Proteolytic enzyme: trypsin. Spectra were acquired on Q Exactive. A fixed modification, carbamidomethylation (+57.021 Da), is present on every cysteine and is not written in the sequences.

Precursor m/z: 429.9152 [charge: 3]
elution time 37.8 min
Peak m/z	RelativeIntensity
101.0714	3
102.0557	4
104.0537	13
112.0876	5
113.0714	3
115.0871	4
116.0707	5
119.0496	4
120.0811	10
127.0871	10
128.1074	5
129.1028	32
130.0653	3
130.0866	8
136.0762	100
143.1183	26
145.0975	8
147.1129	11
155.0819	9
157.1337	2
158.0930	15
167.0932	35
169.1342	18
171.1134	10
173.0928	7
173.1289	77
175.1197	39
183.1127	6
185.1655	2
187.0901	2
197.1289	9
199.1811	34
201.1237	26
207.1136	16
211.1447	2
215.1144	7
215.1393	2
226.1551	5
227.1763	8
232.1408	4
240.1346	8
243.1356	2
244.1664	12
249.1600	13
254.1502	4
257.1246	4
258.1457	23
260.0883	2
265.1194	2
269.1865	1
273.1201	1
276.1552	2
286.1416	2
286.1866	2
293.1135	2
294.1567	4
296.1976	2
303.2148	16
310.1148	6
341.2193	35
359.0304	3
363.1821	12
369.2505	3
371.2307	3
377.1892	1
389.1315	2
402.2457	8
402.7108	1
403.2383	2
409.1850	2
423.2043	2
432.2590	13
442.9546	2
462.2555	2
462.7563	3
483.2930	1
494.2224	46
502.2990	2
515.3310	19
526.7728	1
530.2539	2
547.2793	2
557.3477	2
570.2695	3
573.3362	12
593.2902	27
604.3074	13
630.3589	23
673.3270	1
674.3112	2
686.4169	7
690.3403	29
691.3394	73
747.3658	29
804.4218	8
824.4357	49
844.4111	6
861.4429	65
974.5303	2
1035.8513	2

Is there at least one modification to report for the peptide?
No modification to report.

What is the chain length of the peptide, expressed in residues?
It has 12 residues.

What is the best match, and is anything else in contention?
ILSIGISGDEKR - very strong, 99%

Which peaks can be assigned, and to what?
y1+ 175.1197; y2+ 303.2148; y3+ 432.2590; y5+ 604.3074; y6+ 691.3394; y7+ 804.4218; y8+ 861.4429; y9+ 974.5303; b2+ 227.1763; y1-NH3+ 158.0930; y2-NH3+ 286.1866; y4-NH3+ 530.2539; y6-H2O+ 673.3270; y6-NH3+ 674.3112; y8-NH3+ 844.4111; b3-H2O+ 296.1976; a2+ 199.1811; int SIG-H2O 240.1346; int SIG 258.1457; int SGD 260.0883; int LSIG 371.2307; int SGDE 389.1315; imm(E) 102.0557; imm(R-NH3) 112.0876
Likely co-fragmented peptide: IGPVMMGR, 2+, precursor 430.73. Ions: b2+ 171.1134; y2+ 232.1408; y3+ 363.1821; y4+ 494.2224; y5+ 593.2902; y6+ 690.3403; y7+ 747.3658